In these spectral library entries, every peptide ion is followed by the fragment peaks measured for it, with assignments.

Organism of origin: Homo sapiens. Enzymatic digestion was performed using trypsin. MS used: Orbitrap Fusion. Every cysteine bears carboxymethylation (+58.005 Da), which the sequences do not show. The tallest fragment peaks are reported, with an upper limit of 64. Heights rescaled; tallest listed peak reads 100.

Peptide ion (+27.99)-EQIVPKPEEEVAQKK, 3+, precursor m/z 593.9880
'120.081' '11';
'129.066' '16';
'129.102' '82' [y1-H2O+];
'130.086' '11' [y1-NH3+];
'136.076' '24';
'147.113' '21' [y1+];
'155.082' '10';
'158.045' '22' [b1+];
'159.092' '8';
'159.113' '11';
'173.493' '78';
'175.071' '30';
'175.119' '11';
'176.125' '7';
'185.165' '11';
'187.108' '12';
'197.129' '15' [internal VP];
'199.181' '12';
'226.155' '57' [internal PK];
'227.104' '14' [internal PE];
'235.145' '22';
'240.099' '10';
'240.135' '11';
'258.110' '15' [a2+];
'258.146' '7';
'263.141' '10';
'268.094' '28' [b2-H2O+];
'285.009' '8';
'286.104' '100' [b2+];
'325.228' '7' [internal VPK];
'353.183' '8';
'355.072' '27';
'356.072' '37';
'357.068' '10';
'371.196' '16' [a3+];
'376.221' '36';
'390.225' '9';
'399.190' '43' [b3+];
'474.303' '8' [y4+];
'480.932' '8';
'489.300' '9';
'529.284' '49' [y9++];
'560.343' '9';
'577.303' '9' [b5-H2O+];
'581.296' '9' [internal PKPEE];
'587.987' '10' [precursor-H2O+++];
'588.323' '14' [precursor-NH3+++];
'604.303' '10' [b10++];
'609.308' '15';
'641.858' '93' [y11++];
'643.371' '12';
'647.372' '9';
'675.367' '14';
'681.387' '10';
'691.394' '55' [y12++];
'717.394' '10';
'731.927' '10';
'747.929' '9' [y13++];
'748.437' '18';
'765.877' '9';
'814.909' '16';
'831.481' '10';
'932.501' '7';
'1057.559' '93' [y9+]
Assignment confidence: probable, 90%